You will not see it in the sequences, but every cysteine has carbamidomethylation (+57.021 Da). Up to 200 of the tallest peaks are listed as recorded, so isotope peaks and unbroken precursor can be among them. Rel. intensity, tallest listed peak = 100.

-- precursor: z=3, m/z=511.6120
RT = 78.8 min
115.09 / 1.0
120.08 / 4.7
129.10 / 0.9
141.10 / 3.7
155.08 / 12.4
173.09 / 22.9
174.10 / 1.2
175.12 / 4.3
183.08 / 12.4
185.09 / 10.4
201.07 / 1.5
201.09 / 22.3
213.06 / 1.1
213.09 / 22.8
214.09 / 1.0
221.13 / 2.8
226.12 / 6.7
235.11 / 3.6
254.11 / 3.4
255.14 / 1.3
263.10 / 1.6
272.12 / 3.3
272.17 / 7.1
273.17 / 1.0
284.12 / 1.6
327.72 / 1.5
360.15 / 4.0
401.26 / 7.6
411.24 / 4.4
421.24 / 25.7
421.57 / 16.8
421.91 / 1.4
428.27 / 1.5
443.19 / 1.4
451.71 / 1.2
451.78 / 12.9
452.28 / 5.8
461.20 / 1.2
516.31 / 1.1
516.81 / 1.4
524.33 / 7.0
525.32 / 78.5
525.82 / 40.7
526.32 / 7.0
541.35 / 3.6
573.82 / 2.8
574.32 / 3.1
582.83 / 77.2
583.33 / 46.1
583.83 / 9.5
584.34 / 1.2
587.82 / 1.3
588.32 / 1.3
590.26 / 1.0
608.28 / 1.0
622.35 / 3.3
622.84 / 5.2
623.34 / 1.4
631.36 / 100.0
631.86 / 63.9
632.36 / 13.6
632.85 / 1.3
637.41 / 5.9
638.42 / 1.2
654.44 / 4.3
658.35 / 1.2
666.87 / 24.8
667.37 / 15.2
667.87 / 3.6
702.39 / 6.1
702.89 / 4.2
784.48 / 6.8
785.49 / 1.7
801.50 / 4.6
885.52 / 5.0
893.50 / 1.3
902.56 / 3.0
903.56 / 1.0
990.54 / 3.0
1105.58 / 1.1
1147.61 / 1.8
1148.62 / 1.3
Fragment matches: 175.12 y1+ +R; 272.17 y2+ +P; 428.27 y3+ +R; 541.35 y4+ +L; 654.44 y5+ +L; 327.72 y5++; 801.50 y6+ +F; 401.26 y6++; 902.56 y7+ +T; 451.78 y7++; 525.32 y8++ +F; 582.83 y9++ +D; 631.36 y10++ +P; 421.24 y10+++; 666.87 y11++ +A; 702.39 y12++ +A; 201.09 b2+ +EA; 272.12 b3+ +A; 255.14 y2-NH3+; 411.24 y3-NH3+; 524.33 y4-NH3+; 637.41 y5-NH3+; 784.48 y6-NH3+; 885.52 y7-NH3+; 516.31 y8-H2O++; 516.81 y8-NH3++; 1147.61 y9-NH3+; 573.82 y9-H2O++; 574.32 y9-NH3++; 622.35 y10-H2O++; 622.84 y10-NH3++; 658.35 y11-NH3++; 183.08 b2-H2O+; 254.11 b3-H2O+; 173.09 a2+; 185.09 PD-CO internal; 213.09 PD internal; 235.11 DF-CO internal; 263.10 DF internal; 284.12 APD internal; 360.15 PDF internal; 461.20 PDFT internal; 120.08 imm(F); 174.10 a2+ 13C; 214.09 PD internal 13C; 273.17 y2+ 13C; 421.57 y10+++ 13C; 421.91 y10+++ 13C2; 452.28 y7++ 13C; 525.82 y8++ 13C; 526.32 y8++ 13C2; 583.33 y9++ 13C; 583.83 y9++ 13C2; 584.34 y9++ 13C3; 631.86 y10++ 13C; 632.36 y10++ 13C2; 638.42 y5-NH3+ 13C; 667.37 y11++ 13C; 667.87 y11++ 13C2; 702.89 y12++ 13C; 785.49 y6-NH3+ 13C; 903.56 y7+ 13C; 1148.62 y9-NH3+ 13C
Ranked matches:
1. EAAPDFTFLLRPR (99%)
Chemical formula: C71H109N19O19 | Backbone bonds with an ion: 12 of 12 | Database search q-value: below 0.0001 | Order not fixed by the main ion series: none

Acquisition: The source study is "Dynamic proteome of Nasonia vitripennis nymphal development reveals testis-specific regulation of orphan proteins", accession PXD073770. Species: Nasonia vitripennis. The digest was prepared with trypsin. Mass spectrometer used: Q Exactive HF.